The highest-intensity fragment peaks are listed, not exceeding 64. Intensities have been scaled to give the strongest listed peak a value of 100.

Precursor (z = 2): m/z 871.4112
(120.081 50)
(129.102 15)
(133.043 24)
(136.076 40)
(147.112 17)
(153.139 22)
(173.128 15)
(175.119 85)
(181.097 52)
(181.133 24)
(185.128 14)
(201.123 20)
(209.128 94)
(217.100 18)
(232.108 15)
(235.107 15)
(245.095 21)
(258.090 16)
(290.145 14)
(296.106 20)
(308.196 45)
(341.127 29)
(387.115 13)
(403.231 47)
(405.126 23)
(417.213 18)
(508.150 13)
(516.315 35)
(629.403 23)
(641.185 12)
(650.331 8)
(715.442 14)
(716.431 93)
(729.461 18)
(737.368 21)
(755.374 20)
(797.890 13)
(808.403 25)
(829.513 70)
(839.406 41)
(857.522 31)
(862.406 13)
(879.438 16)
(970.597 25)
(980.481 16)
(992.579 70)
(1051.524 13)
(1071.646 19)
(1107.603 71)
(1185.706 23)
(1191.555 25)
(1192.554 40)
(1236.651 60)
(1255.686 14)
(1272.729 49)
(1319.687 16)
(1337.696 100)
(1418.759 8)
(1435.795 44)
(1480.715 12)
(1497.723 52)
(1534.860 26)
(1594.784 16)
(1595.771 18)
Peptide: M(ox)PC(cam)TEDYLSLILN(deam)R (99%)
Modifications: oxidation on M1, carbamidomethylation on C3 and deamidation on N13; Theoretical neutral mass: 1740.8063 Da; Error: +0.9 ppm; Intensity explained: 57%; Bond coverage: 13 of 13; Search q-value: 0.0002; Protein match: Albumin (ALB, P02769); Position in protein: 469-482; Observed mass: 1740.808 Da; Order not fixed by the main ion series: none
Peaks accounted for: imm(C(cam)) at 133.043, imm(Y) at 136.076, int LS-CO at 173.128, y1 at 175.119, b2-CH4SO at 181.097, int LS at 201.123, a2 at 217.100, b2 at 245.095, int PC(cam) at 258.090, y2 at 290.145, b3-CH4SO at 341.127, b3-H2O at 387.115, y3 at 403.231, b3 at 405.126, y4 at 516.315, y5 at 629.403, y6 at 716.431, y13²⁺ at 797.890, y7 at 829.513, precursor-CH4SO²⁺ at 839.406, precursor-H2O²⁺ at 862.406, y8 at 992.579, y9 at 1107.603, y10 at 1236.651, y11-H2O at 1319.687, y11 at 1337.696, y12-NH3 at 1480.715, y12 at 1497.723, y13 at 1594.784

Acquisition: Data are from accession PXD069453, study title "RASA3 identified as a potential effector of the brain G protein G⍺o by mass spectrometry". The biological source of the sample is Mus musculus. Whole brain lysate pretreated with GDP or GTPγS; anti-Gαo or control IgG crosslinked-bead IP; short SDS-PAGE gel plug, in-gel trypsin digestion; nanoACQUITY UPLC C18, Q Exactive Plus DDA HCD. The sample: material: whole brain lysate immunoprecipitate; treatment: anti-Gαo IP, GDP; dose: 100 µM nucleotide; extract: gel plug in-gel tryptic digest. Cleaved with trypsin. Instrument: Q Exactive Plus.